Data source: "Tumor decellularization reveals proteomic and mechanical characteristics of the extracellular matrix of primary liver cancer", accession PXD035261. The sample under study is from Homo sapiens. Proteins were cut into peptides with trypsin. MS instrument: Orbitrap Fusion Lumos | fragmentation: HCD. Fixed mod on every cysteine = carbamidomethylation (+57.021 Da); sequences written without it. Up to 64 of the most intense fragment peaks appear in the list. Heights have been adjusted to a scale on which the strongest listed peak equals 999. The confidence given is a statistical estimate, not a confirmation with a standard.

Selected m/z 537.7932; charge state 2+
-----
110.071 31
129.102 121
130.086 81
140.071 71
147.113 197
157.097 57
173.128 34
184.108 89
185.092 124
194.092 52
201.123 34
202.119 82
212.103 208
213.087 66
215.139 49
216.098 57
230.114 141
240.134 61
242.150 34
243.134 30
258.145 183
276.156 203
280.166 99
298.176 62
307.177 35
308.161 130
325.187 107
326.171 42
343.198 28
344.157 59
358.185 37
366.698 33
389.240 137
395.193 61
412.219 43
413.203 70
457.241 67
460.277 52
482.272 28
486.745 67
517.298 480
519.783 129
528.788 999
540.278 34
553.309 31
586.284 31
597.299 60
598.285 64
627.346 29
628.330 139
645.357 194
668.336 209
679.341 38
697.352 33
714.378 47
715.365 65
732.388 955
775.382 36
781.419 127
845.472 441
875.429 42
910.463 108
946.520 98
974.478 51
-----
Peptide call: QTISQGAIEK
ID confidence: firm
Protein match: Carbamoyl-phosphate synthase [ammonia], mitochondrial (CPS1, P31327)
Position in protein: 1213-1222
Species: Homo sapiens
Residues the ladder does not order: none
Marked peaks:
147.113 y1
276.156 y2
389.240 y3
460.277 y4
517.298 y5
645.357 y6
732.388 y7
366.698 y7^2
845.472 y8
946.520 y9
230.114 b2
343.198 b3
129.102 y1-18
130.086 y1-17
258.145 y2-18
627.346 y6-18
628.330 y6-17
714.378 y7-18
715.365 y7-17
358.185 y7-17^2
212.103 b2-18
213.087 b2-17
325.187 b3-18
326.171 b3-17
412.219 b4-18
413.203 b4-17
540.278 b5-18
597.299 b6-18
598.285 b6-17
668.336 b7-18
781.419 b8-18
910.463 b9-18
202.119 a2
528.788 precursor-18^2
173.128 int(IS-28)
201.123 int(IS)
215.139 int(TI)
216.098 int(SQ)
242.150 int(GAI)
243.134 int(IE)
344.157 int(SQGA)